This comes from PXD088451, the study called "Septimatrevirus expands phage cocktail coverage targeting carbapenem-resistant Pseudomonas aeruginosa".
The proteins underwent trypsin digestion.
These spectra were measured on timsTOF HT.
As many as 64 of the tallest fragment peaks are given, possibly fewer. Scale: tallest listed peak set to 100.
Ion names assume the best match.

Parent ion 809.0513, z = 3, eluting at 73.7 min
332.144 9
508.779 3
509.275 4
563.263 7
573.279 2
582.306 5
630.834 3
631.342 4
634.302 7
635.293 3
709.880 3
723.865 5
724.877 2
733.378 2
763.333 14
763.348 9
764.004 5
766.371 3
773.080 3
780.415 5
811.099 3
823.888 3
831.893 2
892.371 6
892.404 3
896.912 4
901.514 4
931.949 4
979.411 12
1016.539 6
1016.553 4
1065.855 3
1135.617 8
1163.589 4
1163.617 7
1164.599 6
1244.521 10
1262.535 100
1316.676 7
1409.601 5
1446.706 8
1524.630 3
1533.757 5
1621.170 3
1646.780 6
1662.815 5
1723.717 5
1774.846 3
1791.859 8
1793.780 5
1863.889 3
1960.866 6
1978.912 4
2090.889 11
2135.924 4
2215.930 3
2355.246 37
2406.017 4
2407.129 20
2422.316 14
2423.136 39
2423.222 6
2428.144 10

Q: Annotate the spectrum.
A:
y(4): 563.263
y(5) +A: 634.302
y(6) +E: 763.333
y(7) +E: 892.371
y(8) +S: 979.411
y(11) +PGE: 1262.535
y(12) +F: 1409.601
y(13) +D: 1524.630
y(17): 1960.866
b(8): 901.514
b(9) +D: 1016.539
b(9)^2: 508.779
b(10) +F: 1163.617
b(10)^2: 582.306
b(11)^2 +P: 630.834
b(13) +GE: 1446.706
b(13)^2: 723.865
b(14) +S: 1533.757
b(15) +E: 1662.815
b(15)^2: 831.893
b(16) +E: 1791.859
b(17)^2 +A: 931.949
y(11)-18: 1244.521
a(10): 1135.617

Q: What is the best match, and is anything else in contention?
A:
1. LTIHPPLEDFPGESEEADC(cam)LR: near certain